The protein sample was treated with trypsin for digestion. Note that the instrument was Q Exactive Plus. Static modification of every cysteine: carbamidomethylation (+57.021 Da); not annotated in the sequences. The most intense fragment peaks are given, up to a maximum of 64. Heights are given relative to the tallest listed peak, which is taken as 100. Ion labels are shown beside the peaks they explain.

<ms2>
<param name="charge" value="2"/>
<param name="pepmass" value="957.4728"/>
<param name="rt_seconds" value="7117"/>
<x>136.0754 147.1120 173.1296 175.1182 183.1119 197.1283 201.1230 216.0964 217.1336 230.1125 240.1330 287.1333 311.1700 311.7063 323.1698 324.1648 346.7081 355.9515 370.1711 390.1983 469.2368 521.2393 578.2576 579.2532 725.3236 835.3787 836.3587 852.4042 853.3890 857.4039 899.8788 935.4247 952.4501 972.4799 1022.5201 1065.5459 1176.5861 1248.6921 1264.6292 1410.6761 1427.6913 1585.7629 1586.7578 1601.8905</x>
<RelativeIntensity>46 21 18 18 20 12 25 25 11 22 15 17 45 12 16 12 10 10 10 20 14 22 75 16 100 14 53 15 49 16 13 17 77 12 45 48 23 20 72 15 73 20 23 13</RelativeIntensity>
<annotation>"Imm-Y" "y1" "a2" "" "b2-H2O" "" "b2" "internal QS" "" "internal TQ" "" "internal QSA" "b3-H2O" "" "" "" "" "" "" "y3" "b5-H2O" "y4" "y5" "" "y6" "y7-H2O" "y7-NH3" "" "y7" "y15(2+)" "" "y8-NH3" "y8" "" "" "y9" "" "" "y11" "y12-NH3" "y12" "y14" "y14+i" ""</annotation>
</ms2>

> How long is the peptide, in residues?
Number of residues: 17.

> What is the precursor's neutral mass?
M = (m/z − 1.00728) × 2 = 1912.931 Da.

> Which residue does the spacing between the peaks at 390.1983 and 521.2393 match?
Gap: 131.0410 | Match: methionine (M) | Residue mass: 131.0405

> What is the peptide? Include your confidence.
VTQSAYAQIVQFGMNEK (0.99)

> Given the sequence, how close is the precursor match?
Against the calculated m/z of 957.4749, the error is -2.2 ppm.

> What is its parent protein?
Mitochondrial inner membrane m-AAA protease component AFG3L2 (Afg3l2, Q8JZQ2), residues 652 to 668.

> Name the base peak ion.
The ion y6 accounts for m/z 725.3236: the last 6 residues (FGMNEK), charge 1+.

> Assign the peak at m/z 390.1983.
The peak at m/z 390.1983 belongs to y3, i.e. the last 3 residues (NEK), charge 1+.